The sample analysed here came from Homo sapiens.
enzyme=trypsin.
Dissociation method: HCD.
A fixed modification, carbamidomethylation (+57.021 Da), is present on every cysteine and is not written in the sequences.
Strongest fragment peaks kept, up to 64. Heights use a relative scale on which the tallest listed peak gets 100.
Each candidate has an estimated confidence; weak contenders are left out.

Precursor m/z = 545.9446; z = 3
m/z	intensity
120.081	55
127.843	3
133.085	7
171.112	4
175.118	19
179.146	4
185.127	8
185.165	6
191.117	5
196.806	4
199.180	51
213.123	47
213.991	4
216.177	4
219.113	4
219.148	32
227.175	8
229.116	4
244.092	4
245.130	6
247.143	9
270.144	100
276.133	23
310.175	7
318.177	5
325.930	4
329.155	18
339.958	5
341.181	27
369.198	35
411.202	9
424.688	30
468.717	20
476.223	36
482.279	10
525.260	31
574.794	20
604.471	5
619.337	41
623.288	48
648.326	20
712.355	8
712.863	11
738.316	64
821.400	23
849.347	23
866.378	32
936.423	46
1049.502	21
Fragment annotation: 175.118 y1, 369.198 y3, 482.279 y4, 619.337 y5, 310.175 y5++, 821.400 y7, 411.202 y7++, 936.423 y8, 468.717 y8++, 1049.502 y9, 525.260 y9++, 574.794 y10++, 648.326 y11++, 712.355 y13++, 213.123 b2, 270.144 b3, 341.181 b4, 185.127 a2, 171.112 int LG, 191.117 int AF-CO, 219.113 int AF, 219.148 int FV-CO, 229.116 int ID, 247.143 int FV, 276.133 int GAF, 120.081 imm. F, 712.863 y13++ isotope
Top hit: (ac)-GLGAFVIDSDHLGHR - confident
Molecular formula: C72H110N22O22
Error: -2.8 ppm
Order not fixed by the main ion series: G1-L2, S9-D10, G13-H14